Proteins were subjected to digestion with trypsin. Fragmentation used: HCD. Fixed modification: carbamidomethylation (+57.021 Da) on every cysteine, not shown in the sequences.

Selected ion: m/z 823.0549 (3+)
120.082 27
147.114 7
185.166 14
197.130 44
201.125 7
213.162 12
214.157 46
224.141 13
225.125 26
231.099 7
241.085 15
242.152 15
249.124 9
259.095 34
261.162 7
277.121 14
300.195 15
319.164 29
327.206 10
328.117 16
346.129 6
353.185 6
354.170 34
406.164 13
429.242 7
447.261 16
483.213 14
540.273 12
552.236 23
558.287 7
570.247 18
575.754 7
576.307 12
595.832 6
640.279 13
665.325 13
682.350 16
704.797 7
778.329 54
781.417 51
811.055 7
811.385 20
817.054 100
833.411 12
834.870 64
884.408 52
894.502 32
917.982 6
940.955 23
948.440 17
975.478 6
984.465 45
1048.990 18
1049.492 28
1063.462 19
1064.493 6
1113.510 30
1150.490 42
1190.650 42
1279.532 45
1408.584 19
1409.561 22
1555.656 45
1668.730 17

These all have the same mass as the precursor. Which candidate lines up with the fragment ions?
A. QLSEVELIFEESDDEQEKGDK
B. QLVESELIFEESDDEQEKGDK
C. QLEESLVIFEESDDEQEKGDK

QLEESLVIFEESDDEQEKGDK, choice C.

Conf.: very high, 99%
Peak assignments: {"y1+ +K": 147.114, "y3+ +GD": 319.164, "y4+ +K": 447.261, "y5+ +E": 576.307, "y7+ +EQ": 833.411, "y8+ +D": 948.440, "y9+ +D": 1063.462, "y10+ +S": 1150.490, "y10++": 575.754, "y11+ +E": 1279.532, "y11++": 640.279, "y12+ +E": 1408.584, "y12++": 704.797, "y13+ +F": 1555.656, "y13++": 778.329, "y14+ +I": 1668.730, "y14++": 834.870, "y15++ +V": 884.408, "y16++ +L": 940.955, "y17++ +S": 984.465, "y18++ +E": 1048.990, "y19++ +E": 1113.510, "b2+ +QL": 242.152, "y5-H2O+": 558.287, "b2-H2O+": 224.141, "b2-NH3+": 225.125, "b3-H2O+": 353.185, "b3-NH3+": 354.170, "b4-NH3+": 483.213, "b5-NH3+": 570.247, "b6-H2O+": 682.350, "b7-H2O+": 781.417, "b8-H2O+": 894.502, "a2+": 214.157, "precursor-H2O+++": 817.054, "internal-LV-CO": 185.166, "internal-SL": 201.125, "internal-LV": 213.162, "internal-EE-CO": 231.099, "internal-EE-H2O": 241.085, "internal-FE-CO": 249.124, "internal-EE": 259.095, "internal-IF": 261.162, "internal-FE": 277.121, "internal-SLV": 300.195, "internal-EES-H2O": 328.117, "internal-EES": 346.129, "internal-FEE": 406.164, "immonium F": 120.082, "y18++ isotope": 1049.492}